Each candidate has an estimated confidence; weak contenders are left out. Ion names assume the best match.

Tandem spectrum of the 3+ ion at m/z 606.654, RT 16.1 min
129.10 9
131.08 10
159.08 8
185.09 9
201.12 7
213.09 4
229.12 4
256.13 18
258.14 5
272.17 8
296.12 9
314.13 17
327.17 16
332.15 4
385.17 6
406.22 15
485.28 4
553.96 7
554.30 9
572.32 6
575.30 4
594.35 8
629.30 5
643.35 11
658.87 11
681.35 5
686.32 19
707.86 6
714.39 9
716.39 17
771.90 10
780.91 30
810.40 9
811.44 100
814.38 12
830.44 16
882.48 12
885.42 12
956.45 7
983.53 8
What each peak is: {"780.91": "y14 2+", "716.39": "y13 2+", "830.44": "y15 2+", "658.87": "y12 2+", "131.08": "a2", "771.90": "y14-H2O 2+", "129.10": "y1-H2O", "554.30": "y15 3+ isotope", "594.35": "y11 2+", "159.08": "b2", "553.96": "y15 3+", "258.14": "b3"}
Assignment: SAVEDEGLKGK[Trimethyl]LSEADK
Match confidence: 0.10
Close rivals: SAVEDEGLKGK[Trimethyl]ISEADK 0.10; SAVEDEGLK[Trimethyl]GKLSEADK 0.10; something else 0.70
Precursor neutral mass: 1816.940 Da

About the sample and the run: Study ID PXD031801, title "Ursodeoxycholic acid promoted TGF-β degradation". The sample material stems from Mus musculus. Proteolytic enzyme: trypsin. The mass spectrometer used was Orbitrap Fusion Lumos, with HCD as the fragmentation method.